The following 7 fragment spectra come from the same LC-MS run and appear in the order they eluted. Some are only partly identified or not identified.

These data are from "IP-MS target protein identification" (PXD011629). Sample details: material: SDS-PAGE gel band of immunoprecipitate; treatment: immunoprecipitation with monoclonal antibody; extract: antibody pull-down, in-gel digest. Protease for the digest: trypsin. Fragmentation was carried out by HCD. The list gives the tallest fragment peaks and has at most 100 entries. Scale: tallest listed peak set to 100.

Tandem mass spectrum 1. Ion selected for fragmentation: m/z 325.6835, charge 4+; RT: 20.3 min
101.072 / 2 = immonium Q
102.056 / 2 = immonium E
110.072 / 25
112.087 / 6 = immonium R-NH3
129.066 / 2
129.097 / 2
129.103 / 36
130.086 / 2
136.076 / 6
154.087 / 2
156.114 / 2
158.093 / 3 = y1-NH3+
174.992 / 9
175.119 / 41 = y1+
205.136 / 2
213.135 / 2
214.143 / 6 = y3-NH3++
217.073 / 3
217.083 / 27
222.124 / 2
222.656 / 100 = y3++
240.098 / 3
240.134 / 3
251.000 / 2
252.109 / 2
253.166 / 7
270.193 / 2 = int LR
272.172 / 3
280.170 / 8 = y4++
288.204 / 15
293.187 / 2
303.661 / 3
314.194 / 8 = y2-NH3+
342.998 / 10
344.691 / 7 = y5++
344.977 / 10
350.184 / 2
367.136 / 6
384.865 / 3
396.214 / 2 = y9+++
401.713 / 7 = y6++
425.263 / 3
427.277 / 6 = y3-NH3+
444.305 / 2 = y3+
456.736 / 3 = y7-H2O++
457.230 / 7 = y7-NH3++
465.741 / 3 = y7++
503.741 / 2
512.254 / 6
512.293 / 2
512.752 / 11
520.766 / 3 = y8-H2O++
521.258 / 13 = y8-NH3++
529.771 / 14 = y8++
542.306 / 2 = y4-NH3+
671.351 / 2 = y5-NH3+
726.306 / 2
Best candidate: LKQQNEDLRR
Confidence in the match: very high, 99%
Formula: C53H94N20O18
Calculated mass: 1298.7055 Da
Error: -0.5 ppm
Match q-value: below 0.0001
Neutral mass: 1298.705 Da

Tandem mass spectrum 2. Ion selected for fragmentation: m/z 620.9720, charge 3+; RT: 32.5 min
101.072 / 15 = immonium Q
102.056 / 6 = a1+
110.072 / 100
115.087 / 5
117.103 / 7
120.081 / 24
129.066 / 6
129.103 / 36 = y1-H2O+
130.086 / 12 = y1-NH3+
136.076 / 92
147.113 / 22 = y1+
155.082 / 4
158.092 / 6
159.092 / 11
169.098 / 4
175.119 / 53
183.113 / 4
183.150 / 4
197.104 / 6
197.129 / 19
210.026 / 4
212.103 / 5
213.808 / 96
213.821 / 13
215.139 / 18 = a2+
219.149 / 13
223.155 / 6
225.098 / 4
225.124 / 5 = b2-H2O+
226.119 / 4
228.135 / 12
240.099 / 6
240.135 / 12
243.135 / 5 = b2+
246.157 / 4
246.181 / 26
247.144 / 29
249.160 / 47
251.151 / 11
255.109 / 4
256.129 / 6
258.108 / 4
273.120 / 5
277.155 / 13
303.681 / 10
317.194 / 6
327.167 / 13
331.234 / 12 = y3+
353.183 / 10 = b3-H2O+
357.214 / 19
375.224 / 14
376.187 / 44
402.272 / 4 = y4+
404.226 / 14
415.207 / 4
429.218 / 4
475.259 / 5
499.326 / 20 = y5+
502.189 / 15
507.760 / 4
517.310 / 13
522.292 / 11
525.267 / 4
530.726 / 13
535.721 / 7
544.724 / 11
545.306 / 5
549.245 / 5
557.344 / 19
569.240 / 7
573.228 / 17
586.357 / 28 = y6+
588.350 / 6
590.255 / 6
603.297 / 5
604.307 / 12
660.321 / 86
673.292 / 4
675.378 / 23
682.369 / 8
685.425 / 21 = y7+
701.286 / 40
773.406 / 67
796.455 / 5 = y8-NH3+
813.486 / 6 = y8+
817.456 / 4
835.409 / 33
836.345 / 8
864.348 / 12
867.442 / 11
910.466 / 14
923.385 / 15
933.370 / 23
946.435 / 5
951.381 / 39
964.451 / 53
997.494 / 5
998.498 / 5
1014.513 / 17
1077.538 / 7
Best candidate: ELQSM(+15.99)ADQEQVSPAAIK
Confidence in the match: high, 90%
Formula: C77H129N21O30S
Calculated mass: 1859.8935 Da
Error: +0.4 ppm
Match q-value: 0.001
Taxon: Homo sapiens
Neutral mass: 1859.894 Da
Probable second peptide in the scan: YLEC(+57.02)SALTQR [z=2] - y1+ 175.119, b2+ 277.155, y3+ 404.226, y4+ 517.310, y5+ 588.350, y6+ 675.378, y7+ 835.409, y8+ 964.451, y9+ 1077.538

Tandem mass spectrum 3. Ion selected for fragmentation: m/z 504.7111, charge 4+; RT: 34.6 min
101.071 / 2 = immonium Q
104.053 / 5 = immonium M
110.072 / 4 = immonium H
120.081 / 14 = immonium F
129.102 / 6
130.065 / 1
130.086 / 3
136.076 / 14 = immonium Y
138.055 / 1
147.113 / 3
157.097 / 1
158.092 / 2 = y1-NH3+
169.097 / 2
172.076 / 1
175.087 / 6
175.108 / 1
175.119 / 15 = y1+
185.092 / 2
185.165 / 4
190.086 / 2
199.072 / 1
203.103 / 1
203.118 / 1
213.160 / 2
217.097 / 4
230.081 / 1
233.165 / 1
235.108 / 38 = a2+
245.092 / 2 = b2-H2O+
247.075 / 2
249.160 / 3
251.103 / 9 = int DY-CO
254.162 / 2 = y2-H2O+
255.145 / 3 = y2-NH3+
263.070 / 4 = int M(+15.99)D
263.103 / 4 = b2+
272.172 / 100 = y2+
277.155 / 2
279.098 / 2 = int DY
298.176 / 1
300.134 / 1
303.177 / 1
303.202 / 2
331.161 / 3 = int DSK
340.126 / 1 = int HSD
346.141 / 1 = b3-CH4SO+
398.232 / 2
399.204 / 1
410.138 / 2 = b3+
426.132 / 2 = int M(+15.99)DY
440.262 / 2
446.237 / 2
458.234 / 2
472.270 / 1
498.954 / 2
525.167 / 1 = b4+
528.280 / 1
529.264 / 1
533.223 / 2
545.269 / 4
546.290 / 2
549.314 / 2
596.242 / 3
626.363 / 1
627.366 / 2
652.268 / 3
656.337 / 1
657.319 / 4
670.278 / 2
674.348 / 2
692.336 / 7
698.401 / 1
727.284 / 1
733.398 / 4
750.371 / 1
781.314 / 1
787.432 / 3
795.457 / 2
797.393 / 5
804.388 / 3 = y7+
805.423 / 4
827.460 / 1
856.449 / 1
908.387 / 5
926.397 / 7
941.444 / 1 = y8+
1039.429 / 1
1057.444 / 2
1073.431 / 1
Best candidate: DFM(+15.99)DYMGAQHSDSKDPR
Confidence in the match: moderate, 80%
Close rivals: DFMDYM(+15.99)GAQHSDSKDPR [very low, 5%]
Taxon: Homo sapiens
Neutral mass: 2014.815 Da

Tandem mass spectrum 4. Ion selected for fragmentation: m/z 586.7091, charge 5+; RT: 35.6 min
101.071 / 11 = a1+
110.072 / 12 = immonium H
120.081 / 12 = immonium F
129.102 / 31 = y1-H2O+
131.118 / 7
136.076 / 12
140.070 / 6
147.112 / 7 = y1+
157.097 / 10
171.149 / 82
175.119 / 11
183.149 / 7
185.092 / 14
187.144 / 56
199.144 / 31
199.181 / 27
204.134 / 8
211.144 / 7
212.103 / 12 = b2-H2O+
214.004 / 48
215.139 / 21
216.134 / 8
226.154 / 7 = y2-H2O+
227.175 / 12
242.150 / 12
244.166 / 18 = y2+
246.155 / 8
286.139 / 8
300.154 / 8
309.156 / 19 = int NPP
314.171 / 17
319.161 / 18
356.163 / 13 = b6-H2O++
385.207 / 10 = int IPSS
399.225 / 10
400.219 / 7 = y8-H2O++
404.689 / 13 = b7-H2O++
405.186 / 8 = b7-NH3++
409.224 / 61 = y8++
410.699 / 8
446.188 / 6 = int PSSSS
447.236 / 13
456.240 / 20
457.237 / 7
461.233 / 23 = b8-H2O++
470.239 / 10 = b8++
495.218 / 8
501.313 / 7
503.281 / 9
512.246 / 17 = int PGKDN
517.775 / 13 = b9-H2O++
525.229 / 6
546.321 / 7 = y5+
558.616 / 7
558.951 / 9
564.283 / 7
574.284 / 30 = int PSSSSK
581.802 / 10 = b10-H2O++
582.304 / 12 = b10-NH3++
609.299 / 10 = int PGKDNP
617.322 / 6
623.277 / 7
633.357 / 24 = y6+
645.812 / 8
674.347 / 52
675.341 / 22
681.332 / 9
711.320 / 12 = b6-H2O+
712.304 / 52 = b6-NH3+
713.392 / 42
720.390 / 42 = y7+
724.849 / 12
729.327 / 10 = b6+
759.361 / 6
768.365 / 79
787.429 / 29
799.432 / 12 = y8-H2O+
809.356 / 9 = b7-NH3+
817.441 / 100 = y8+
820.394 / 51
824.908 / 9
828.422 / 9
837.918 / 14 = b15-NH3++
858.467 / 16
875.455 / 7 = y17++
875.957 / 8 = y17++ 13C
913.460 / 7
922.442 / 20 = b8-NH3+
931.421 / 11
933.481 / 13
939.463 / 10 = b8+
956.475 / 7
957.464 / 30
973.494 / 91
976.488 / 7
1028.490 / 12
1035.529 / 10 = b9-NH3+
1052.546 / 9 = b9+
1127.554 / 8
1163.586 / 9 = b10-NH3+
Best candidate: QTFTHNPLLQPGKDNPPNIPSSSSKPK
Confidence in the match: high, 90%
Formula: C129H205N37O41
Calculated mass: 2928.5094 Da
Error: -0.1 ppm
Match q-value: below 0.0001
Taxon: Homo sapiens
Neutral mass: 2928.509 Da

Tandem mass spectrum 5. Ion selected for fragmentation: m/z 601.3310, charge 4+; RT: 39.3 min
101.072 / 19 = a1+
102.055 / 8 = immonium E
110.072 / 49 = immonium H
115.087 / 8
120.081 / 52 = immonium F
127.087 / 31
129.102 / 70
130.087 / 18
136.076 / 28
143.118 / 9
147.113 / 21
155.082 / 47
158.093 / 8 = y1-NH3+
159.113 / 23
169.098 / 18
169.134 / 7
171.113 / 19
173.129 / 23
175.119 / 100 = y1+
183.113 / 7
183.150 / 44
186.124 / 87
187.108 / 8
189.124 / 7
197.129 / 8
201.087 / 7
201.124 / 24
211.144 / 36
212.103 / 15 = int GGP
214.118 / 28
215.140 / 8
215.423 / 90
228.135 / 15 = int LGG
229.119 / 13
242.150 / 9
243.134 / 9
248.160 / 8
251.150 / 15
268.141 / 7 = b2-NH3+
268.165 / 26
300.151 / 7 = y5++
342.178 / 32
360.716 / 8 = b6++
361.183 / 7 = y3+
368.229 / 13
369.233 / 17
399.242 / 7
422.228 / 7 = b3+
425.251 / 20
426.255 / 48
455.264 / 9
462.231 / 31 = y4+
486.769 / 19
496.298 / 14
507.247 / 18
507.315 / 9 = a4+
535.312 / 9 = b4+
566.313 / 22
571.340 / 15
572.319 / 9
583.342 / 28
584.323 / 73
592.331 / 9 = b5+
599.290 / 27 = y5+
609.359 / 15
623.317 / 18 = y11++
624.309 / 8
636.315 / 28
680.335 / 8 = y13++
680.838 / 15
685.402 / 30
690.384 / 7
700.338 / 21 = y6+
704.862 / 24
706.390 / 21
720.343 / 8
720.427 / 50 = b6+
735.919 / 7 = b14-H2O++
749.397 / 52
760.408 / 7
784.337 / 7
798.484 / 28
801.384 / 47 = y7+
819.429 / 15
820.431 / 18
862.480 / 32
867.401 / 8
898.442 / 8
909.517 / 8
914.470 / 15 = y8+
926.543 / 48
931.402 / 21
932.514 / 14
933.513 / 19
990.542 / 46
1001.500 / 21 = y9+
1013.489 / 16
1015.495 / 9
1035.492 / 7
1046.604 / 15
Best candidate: QRHIGKPLLGGPFSLTTHTGER
Confidence in the match: very high, 99%
Formula: C106H172N34O30
Calculated mass: 2401.2979 Da
Error: -1.2 ppm
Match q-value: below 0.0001
Taxon: Homo sapiens
Neutral mass: 2401.295 Da
Probable second peptide in the scan: NVQILNM(+15.99)VTR [z=2] - b2+ 214.118, b3+ 342.178, b4+ 455.264, y5+ 636.315, y6+ 749.397, y7+ 862.480, y8+ 990.542

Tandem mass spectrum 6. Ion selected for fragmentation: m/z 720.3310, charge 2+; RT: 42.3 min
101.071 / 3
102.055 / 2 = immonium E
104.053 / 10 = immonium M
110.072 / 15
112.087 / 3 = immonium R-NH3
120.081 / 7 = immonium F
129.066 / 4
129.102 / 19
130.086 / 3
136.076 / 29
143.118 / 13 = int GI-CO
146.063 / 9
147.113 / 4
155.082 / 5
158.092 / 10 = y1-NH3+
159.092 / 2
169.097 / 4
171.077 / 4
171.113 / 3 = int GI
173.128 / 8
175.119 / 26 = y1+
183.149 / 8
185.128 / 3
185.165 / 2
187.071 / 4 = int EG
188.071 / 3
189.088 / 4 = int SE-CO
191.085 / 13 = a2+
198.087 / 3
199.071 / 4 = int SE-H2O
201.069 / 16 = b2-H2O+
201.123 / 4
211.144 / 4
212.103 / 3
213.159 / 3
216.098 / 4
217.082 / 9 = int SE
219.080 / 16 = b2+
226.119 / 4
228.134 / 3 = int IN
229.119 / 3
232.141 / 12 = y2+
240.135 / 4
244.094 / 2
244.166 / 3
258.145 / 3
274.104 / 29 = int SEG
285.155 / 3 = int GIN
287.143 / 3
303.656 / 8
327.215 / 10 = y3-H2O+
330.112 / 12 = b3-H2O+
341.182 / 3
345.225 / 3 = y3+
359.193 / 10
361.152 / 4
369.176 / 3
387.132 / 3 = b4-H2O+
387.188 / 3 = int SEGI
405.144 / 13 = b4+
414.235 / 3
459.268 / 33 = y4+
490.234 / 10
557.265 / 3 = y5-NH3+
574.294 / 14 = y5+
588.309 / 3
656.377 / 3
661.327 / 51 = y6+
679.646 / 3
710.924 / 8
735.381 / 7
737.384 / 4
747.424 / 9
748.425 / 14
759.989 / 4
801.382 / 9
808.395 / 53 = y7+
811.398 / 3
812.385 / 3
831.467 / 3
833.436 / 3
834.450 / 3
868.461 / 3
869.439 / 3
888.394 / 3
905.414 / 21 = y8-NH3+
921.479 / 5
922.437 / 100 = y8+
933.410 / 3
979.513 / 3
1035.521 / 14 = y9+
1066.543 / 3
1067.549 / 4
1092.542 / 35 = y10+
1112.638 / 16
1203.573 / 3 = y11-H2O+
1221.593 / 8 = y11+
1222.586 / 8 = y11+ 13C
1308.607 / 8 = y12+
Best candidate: MSEGINFSDNLGR
Confidence in the match: very high, 99%
Formula: C59H94N18O22S
Calculated mass: 1438.6511 Da
Error: -2.5 ppm
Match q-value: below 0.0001
Neutral mass: 1438.647 Da

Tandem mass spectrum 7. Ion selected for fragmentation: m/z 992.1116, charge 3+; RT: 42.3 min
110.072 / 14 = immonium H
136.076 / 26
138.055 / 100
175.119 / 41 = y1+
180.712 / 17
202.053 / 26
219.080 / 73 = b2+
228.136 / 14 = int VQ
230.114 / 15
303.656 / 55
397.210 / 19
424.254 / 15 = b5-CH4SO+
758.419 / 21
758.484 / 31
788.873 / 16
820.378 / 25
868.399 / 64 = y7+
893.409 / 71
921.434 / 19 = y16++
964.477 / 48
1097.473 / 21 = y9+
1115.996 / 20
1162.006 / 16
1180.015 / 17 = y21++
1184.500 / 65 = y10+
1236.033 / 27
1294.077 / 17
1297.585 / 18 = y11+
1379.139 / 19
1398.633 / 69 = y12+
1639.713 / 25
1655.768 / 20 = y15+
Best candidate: AM(+15.99)LGVQEEDGSWSAVTLSNDHNAQNER
Confidence in the match: high, 90%
Formula: C121H188N38O48S
Calculated mass: 2973.3159 Da
Error: -1.0 ppm
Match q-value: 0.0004
Taxon: Homo sapiens
Neutral mass: 2973.313 Da